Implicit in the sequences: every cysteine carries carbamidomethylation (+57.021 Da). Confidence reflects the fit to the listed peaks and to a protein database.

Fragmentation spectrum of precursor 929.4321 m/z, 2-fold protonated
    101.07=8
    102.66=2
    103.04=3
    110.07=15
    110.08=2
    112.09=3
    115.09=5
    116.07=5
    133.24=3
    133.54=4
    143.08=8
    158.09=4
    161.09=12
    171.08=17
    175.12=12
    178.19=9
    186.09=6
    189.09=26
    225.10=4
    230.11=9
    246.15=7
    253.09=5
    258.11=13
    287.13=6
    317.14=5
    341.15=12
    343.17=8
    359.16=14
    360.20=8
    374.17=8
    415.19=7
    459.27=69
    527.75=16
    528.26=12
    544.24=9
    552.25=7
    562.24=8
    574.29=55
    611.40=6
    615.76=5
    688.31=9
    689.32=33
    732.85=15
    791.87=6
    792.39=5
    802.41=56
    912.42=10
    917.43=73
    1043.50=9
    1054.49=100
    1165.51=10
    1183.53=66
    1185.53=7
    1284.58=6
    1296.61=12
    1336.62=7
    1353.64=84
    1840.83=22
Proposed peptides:
- STSTQGLEHDLDDVNAR - near certain, 99%
Mods: none | Explained intensity: 83% | Bonds covered: 14 of 16 | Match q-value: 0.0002 | Measured neutral mass: 1856.850 Da
Peaks accounted for:
ion	m/z
y9	1054.49
y12	1353.64
y8	917.43
y4	459.27
y10	1183.53
y7	802.41
y5	574.29
y6	689.32
b2	189.09
b2-H2O	171.08
y9 2+	527.75
y13-NH3 2+	732.85
imm(H)	110.07
b4-H2O	359.16
b3-H2O	258.11
y11	1296.61
a2	161.09
y1	175.12
y10-H2O	1165.51
int(TQ)	230.11
b6-H2O	544.24
y3-NH3	343.17
y3	360.20
int(STQG)	374.17
b6	562.24
imm(Q)	101.07
y2	246.15
y12-NH3	1336.62
y14 2+	791.87
int(QG)	186.09
int(TQG)	287.13
b12	1284.58
int(HD)	253.09
y1-NH3	158.09
imm(R-NH3)	112.09

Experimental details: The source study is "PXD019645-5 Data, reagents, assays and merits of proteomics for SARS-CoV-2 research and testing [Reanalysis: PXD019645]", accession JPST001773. enzyme=trypsin. For these measurements the instrument was Orbitrap Fusion Lumos.